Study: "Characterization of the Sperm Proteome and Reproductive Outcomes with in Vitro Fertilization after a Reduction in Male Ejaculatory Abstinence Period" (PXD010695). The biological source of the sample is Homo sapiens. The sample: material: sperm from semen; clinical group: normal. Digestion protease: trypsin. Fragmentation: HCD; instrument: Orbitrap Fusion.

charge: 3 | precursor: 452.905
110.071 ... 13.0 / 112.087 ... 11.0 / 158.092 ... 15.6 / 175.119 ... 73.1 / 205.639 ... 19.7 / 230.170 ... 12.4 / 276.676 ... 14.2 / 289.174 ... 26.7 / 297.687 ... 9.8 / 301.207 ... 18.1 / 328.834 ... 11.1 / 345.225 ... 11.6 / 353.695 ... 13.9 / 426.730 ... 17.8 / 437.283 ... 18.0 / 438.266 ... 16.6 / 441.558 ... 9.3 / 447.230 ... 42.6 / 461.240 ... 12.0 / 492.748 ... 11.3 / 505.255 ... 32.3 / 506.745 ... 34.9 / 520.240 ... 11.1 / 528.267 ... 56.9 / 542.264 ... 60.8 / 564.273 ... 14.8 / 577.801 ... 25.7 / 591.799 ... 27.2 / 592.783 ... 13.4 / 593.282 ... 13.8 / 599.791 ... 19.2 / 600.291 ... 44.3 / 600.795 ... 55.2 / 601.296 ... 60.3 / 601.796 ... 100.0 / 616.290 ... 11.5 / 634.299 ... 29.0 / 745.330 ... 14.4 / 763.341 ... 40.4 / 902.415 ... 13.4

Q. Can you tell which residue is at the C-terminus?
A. Arginine, R.

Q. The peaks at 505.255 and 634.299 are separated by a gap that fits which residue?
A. The match is glutamate (E): gap 129.044, residue mass 129.043.

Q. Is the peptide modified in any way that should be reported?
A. Yes, a TMT 6/10/11-plex tag on the N-terminus and carbamidomethylation on C6.

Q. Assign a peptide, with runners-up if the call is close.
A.
1) (+229.16)-AHREEC(+57.02)AVR (prob. 0.99)

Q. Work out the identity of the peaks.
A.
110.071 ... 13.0 immonium H / 112.087 ... 11.0 immonium R-NH3 / 158.092 ... 15.6 y1-NH3 / 175.119 ... 73.1 y1 / 205.639 ... 19.7 n/a / 230.170 ... 12.4 whole tag / 276.676 ... 14.2 n/a / 289.174 ... 26.7 b3-NH3++ / 297.687 ... 9.8 b3++ / 301.207 ... 18.1 b1 / 328.834 ... 11.1 n/a / 345.225 ... 11.6 y3 / 353.695 ... 13.9 b4-NH3++ / 426.730 ... 17.8 b5++ / 437.283 ... 18.0 n/a / 438.266 ... 16.6 b2 / 441.558 ... 9.3 n/a / 447.230 ... 42.6 precursor-NH3+++ / 461.240 ... 12.0 n/a / 492.748 ... 11.3 n/a / 505.255 ... 32.3 y4 / 506.745 ... 34.9 b6++ / 520.240 ... 11.1 y8-NH3++ / 528.267 ... 56.9 n/a / 542.264 ... 60.8 b7++ / 564.273 ... 14.8 n/a / 577.801 ... 25.7 n/a / 591.799 ... 27.2 b8++ / 592.783 ... 13.4 n/a / 593.282 ... 13.8 n/a / 599.791 ... 19.2 n/a / 600.291 ... 44.3 n/a / 600.795 ... 55.2 n/a / 601.296 ... 60.3 n/a / 601.796 ... 100.0 n/a / 616.290 ... 11.5 y5-H2O / 634.299 ... 29.0 y5 / 745.330 ... 14.4 y6-H2O / 763.341 ... 40.4 y6 / 902.415 ... 13.4 y7-NH3

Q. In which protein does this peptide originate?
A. Cilia- and flagella-associated protein 77 (CFAP77, Q6ZQR2), residues 300 to 308.

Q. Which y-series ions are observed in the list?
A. y1, y3, y4, y5 and y6.

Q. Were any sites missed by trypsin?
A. 1, on the C-terminal side of R3.